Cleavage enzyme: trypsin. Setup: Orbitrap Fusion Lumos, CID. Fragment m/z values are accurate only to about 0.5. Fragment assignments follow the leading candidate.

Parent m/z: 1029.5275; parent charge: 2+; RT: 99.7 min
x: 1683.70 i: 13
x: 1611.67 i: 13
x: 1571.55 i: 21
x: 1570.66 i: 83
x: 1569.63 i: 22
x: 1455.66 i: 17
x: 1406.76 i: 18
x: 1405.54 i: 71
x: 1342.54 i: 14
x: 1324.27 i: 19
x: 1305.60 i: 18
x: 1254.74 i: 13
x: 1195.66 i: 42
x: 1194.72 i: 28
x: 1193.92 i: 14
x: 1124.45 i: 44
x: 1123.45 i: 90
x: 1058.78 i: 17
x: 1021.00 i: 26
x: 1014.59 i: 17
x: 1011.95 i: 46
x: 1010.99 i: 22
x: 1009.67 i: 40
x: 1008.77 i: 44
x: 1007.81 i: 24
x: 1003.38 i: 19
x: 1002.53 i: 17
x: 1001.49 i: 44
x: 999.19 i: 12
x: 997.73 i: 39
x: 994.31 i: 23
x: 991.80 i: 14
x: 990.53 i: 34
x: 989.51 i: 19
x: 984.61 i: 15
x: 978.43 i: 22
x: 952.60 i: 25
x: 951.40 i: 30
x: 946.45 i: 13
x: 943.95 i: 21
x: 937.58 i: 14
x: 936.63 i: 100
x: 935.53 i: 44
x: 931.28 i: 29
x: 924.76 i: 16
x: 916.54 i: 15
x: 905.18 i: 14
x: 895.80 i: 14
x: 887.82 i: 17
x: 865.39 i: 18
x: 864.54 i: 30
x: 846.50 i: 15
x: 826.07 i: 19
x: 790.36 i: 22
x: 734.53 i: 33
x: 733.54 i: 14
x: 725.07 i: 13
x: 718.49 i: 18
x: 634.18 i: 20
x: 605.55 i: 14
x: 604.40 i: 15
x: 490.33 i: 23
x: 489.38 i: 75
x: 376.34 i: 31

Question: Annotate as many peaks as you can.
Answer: y1 = 376.34; y2 = 489.38; y3 = 604.40; y6 = 935.53; y9 = 1194.72; b4 = 634.18; b7 = 951.40; b9 = 1123.45; b13 = 1569.63; b8-H2O = 990.53; b6-H2O or y5-H2O = 846.50; y5 or b6 = 864.54; y2 isotope = 490.33; b9 isotope = 1124.45

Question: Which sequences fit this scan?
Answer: (tmt)-SMGETESGDAFLDLK(tmt)
Probability: 99%

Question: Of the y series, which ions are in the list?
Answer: y1, y2, y3, y6 and y9.

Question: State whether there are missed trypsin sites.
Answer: It has none.

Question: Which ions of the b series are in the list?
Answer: b4, b7, b9 and b13.